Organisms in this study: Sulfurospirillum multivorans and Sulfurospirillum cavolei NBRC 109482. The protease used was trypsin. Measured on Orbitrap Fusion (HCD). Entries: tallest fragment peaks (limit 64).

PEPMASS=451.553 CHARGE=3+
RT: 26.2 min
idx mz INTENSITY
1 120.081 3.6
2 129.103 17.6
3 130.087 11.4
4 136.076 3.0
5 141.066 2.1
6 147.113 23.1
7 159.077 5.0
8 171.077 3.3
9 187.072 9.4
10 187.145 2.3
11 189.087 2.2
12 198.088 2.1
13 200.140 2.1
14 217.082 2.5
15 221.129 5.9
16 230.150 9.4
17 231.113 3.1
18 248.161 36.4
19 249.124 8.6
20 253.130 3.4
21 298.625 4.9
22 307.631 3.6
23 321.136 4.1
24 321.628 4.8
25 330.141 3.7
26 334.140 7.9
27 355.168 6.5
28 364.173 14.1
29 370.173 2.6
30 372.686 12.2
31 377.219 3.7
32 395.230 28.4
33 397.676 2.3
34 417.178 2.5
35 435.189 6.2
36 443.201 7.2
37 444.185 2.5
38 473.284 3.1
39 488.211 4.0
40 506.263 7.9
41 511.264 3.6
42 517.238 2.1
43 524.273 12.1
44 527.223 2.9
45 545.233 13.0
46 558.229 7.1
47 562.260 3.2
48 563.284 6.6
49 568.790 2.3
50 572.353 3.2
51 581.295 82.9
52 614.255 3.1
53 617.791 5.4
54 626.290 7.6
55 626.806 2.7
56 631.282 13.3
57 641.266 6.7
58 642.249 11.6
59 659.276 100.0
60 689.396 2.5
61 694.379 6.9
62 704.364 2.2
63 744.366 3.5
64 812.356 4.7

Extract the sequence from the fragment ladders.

Precursor: m/z 451.553; charge: 3+; neutral mass: 1351.637 Da.

y series | from C-terminus | start H2O + H+ (19.018):
y1 147.113: +128.095 = K
y2 248.161: +101.048 = T
y3 395.230: +147.069 = F
y4 524.273: +129.043 = E
y5 581.295: +57.022 = G
y6 694.379: +113.084 = L/I
Delta (MH+ - last y): 658.27 = an unresolved gap

b series, N-terminal end first, starting from the mass of a proton (1.007):
b2 217.082: +216.075 = a gap consistent with D + T, or E + S
b4 488.211: +271.129 = a gap consistent with D + R
b5 545.233: +57.022 = G
b6 659.276: +114.043 = N

Together the steps give [216.075 Da][271.129 Da]GNLGEFTK, with each open stretch written as its mass. Each L may be isoleucine.

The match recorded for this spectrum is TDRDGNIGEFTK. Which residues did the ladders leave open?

TD accounts for the 216.075 gap (calc. 216.075).
RD accounts for the 271.129 gap (calc. 271.128).
Its calculated mass is 1351.637 Da, and the precursor gives 1351.637.

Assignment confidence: almost certain
Interpreted peaks: 120.081 is F immonium, 129.103 is y1-H2O+, 130.087 is y1-NH3+, 147.113 is y1+, 159.077 is GE-CO internal, 187.072 is GE internal, 189.087 is a2+, 217.082 is b2+, 221.129 is FT-CO internal, 230.150 is y2-H2O+, 231.113 is FT-H2O internal, 248.161 is y2+, 249.124 is FT internal, 321.136 is b6-H2O++, 321.628 is b6-NH3++, 330.141 is b6++, 334.140 is GEF internal, 377.219 is y3-H2O+, 395.230 is y3+, 435.189 is GEFT internal, 443.201 is RDGN internal, 444.185 is DRDG internal, 488.211 is b4+, 506.263 is y4-H2O+, 517.238 is a5+, 524.273 is y4+, 527.223 is b5-H2O+, 545.233 is b5+, 563.284 is y5-H2O+, 568.790 is y10++, 581.295 is y5+, 617.791 is y11-NH3++, 631.282 is a6+, 641.266 is b6-H2O+, 642.249 is b6-NH3+, 659.276 is b6+, 694.379 is y6+, 812.356 is b8-NH3+